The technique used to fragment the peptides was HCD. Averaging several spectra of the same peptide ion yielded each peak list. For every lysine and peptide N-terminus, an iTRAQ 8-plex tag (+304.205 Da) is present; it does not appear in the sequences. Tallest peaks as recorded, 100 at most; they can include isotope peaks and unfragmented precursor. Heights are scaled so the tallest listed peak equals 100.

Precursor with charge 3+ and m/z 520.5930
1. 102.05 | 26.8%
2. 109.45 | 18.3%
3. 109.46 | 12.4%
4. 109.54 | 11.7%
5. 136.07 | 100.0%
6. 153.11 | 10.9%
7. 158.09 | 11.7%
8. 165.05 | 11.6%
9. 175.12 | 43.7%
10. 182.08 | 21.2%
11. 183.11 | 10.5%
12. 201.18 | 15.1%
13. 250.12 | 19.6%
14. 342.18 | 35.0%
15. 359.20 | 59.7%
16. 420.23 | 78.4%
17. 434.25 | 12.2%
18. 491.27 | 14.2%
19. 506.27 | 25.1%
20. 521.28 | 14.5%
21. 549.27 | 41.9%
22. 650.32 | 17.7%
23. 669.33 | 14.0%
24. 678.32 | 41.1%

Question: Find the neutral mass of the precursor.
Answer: 1558.757 Da, i.e. (m/z − 1.00728) × 3.

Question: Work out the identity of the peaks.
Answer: 102.05 [Imm-E], 136.07 [Imm-Y], 158.09 [y1-NH3], 175.12 [y1], 342.18 [y3-NH3], 359.20 [y3], 420.23 [b1], 506.27 [y4], 549.27 [b2], 650.32 [a3], 669.33 [y5], 678.32 [b3]

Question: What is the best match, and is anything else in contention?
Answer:
1) DEEVNYFPSR (0.99)

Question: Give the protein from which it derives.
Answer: Catalase-2 (CAT2, P25819), residues 387 to 396; it is shared, with other genes numbering 1.

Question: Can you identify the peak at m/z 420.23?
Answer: m/z 420.23 corresponds to b1, i.e. the first residue (D), charge 1+.

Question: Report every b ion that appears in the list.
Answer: b1, b2 and b3.